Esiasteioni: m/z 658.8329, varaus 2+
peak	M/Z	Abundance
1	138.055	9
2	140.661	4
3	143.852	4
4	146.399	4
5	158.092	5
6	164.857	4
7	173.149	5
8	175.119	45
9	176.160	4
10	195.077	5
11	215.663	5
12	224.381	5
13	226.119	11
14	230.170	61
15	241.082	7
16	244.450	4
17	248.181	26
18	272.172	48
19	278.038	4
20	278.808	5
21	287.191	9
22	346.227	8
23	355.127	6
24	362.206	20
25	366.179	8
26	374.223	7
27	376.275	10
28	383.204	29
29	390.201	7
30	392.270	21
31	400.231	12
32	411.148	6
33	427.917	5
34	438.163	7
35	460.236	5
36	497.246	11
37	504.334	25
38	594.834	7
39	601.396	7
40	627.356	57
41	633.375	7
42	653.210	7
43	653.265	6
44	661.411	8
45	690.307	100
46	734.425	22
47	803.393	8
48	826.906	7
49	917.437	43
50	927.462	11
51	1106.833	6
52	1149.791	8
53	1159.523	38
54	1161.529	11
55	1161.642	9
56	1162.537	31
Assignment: [TMT6plex]-C[Carbamidomethyl]GQDINPQR
Conf.: highly likely, 95%
Mods: a TMT 6/10/11-plex tag on the N-terminus and carbamidomethylation on C1 | Chemical formula: C50[13C]4H90N17[15N]O18S | Calculated mass: 1315.6506 Da | Explained intensity: 49% | Bonds covered: 5 of 8 | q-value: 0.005 | Taxon: Homo sapiens | Residues whose order the peaks leave open: G2-D4, P7-Q8
Annotated peaks:
mz,ion
175.119,y1+
400.231,y3+
627.356,y5+
927.462,y8+
390.201,b1+
690.307,b4+
803.393,b5+
917.437,b6+
158.092,y1-NH3+
383.204,y3-NH3+
497.246,y4-NH3+
362.206,a1+
226.119,int PQ
230.170,whole tag

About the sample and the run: The analysed material came from Homo sapiens. Recorded for this sample: material: lung tissue; clinical group: never-smoker lung adenocarcinoma without EGFR or ALK alteration; extract: tryptic peptides, high-pH reversed-phase fraction, global proteome; fraction: 17. The sample was digested using trypsin. MS instrument: Q Exactive | fragmentation: HCD.